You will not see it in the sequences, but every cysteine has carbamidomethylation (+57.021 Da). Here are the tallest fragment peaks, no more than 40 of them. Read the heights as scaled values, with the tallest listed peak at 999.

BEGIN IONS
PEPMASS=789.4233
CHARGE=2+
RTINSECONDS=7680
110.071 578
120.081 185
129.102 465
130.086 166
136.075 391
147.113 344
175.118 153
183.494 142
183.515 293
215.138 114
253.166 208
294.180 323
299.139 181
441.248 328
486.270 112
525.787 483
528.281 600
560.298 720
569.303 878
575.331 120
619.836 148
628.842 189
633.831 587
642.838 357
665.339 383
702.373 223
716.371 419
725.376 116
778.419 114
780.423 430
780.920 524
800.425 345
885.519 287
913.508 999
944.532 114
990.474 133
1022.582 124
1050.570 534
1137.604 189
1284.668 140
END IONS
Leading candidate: IRSEATAAIHSFFK [0.99]
Precursor error: -2.6 ppm
Share of listed intensity explained: 81%
Source protein: Asparaginyl-tRNA synthetase (NARS2, Q96I59)
Location: 158-171
Protein's organism: Homo sapiens
Measured neutral mass: 1576.832 Da
Residues the ladder does not order: I1-E4, A5-A8
Peak labels: 110.07: imm H; 120.08: imm F; 129.10: y1-H2O; 130.09: y1-NH3; 147.11: y1; 253.17: b2-NH3; 294.18: y2; 441.25: y3; 486.27: b4; 525.79: b10²⁺; 528.28: y4; 560.30: b11-H2O²⁺; 569.30: b11²⁺; 633.83: b12-H2O²⁺; 642.84: b12²⁺; 665.34: y5; 716.37: b13²⁺; 778.42: y6; 780.42: prec-H2O²⁺; 780.92: prec-H2O²⁺ iso1; 800.43: b8; 885.52: a9; 913.51: b9; 1050.57: b10; 1137.60: b11; 1284.67: b12

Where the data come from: Sample: Homo sapiens. Recorded for this sample: material: high-grade serous ovarian tumour tissue; clinical group: high-grade serous ovarian cancer. Digest: trypsin. Note that fragmentation was by HCD.